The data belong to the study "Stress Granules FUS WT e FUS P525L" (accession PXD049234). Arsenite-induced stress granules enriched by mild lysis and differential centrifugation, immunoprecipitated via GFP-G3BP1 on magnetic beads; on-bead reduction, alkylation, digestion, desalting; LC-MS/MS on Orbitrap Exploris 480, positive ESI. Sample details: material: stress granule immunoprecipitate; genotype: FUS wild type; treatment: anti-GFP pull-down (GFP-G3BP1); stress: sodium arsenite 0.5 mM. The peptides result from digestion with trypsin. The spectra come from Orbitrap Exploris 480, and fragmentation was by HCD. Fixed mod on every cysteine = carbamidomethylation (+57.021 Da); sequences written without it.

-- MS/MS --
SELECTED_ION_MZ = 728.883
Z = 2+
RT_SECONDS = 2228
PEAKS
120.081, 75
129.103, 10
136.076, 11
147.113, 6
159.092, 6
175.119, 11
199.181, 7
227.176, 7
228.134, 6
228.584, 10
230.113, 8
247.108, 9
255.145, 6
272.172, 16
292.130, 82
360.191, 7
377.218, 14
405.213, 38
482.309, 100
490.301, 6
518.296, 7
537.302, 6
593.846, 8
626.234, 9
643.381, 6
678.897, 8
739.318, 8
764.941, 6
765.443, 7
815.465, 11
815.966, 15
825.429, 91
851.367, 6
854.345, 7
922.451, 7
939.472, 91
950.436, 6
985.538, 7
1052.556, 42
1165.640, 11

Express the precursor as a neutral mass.
First m/z − 1.00728, then × 2: 1455.751 Da.

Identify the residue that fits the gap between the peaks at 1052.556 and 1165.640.
Between the peaks lies a gap of 113.084, matching leucine or isoleucine (L/I), for which the residue mass is 113.084.

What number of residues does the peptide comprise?
The peptide is 13 residues long.

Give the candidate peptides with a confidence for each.
SGFLINPMDPIPR - near certain

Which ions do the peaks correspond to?
120.081 F immonium | 175.119 y_1 | 199.181 int LI-CO | 227.176 int LI | 228.134 int IN | 255.145 y_2-NH3 | 272.172 y_2 | 292.130 b_3 | 377.218 a_4 | 405.213 b_4 | 482.309 y_4 | 490.301 a_5 | 518.296 b_5 | 825.429 y_7 | 922.451 y_8-NH3 | 939.472 y_8 | 1052.556 y_9 | 1165.640 y_10